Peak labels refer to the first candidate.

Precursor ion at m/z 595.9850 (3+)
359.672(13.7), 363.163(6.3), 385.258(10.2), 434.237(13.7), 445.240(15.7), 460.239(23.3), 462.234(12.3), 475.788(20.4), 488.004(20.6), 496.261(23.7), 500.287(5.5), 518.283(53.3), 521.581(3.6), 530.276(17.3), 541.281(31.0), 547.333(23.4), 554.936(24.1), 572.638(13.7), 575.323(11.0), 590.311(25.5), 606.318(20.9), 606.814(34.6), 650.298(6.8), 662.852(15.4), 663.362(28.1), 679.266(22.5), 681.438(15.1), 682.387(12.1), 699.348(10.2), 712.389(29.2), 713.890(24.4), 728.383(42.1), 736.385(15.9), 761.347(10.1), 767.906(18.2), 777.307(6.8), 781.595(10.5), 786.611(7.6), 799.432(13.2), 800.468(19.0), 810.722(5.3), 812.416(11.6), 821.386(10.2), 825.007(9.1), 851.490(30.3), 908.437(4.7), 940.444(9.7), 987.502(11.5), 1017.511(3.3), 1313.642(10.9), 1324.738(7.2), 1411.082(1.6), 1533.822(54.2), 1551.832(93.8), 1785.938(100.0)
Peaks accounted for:
385.258  y3
500.287  y4
728.383  y6
799.432  y7
606.318  y11++
662.852  y12++
712.389  y13++
1551.832  y14
363.163  b3
462.234  b4
575.323  b5
987.502  b9
1533.822  y14-H2O
767.906  y14-NH3++
434.237  a4
590.311  prec-NH3+++
1785.938  prec
Putative peptide: AYQVLGHFAADLDPLR (99%)
Mods: none
Molecular formula: C82H124N22O23
Precursor error: +6.8 ppm
Intensity explained: 44%
Bonds covered: 8 of 15
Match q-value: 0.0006
From protein: 2-oxoglutarate dehydrogenase, mitochondrial (CHLRE_12g537200v5, A0A2K3D581)
Protein positions: 136-151
Protein's organism: Chlamydomonas reinhardtii
Observed mass: 1784.933 Da

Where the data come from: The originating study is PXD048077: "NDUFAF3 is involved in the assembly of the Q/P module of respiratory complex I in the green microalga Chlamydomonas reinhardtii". The sample was sourced from Chlamydomonas reinhardtii. The sample: material: purified mitochondria; extract: immunoprecipitation eluate. The digestion used trypsin. The data come from Q Exactive.